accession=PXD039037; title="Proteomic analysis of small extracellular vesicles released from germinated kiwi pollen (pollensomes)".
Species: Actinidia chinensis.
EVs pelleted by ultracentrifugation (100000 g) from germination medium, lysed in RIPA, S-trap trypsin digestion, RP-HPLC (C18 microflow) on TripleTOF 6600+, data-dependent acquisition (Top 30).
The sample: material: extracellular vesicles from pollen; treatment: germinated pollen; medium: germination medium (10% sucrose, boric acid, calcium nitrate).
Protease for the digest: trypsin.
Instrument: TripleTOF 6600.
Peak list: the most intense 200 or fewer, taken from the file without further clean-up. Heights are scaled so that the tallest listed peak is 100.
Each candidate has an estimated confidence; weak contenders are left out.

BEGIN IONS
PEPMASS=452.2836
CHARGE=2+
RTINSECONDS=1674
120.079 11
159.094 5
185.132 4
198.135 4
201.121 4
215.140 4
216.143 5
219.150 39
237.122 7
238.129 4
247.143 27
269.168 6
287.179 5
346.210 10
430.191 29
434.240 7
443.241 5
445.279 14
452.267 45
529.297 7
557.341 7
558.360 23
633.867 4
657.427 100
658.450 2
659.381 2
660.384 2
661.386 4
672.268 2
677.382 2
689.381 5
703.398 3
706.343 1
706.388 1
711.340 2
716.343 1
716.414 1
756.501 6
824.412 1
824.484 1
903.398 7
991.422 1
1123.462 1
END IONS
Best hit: FVVIVAQK (0.90)
Modified residues: none
Monoisotopic mass: 902.5589 Da
Precursor mass error: -7.0 ppm
Neutral mass: 902.553 Da
Order taken from the database: A6-K8
Peak assignments: 120.08 Imm-F, 219.15 a2, 247.14 b2, 346.21 b3, 445.28 y4, 558.36 b5, 657.43 y6, 756.50 y7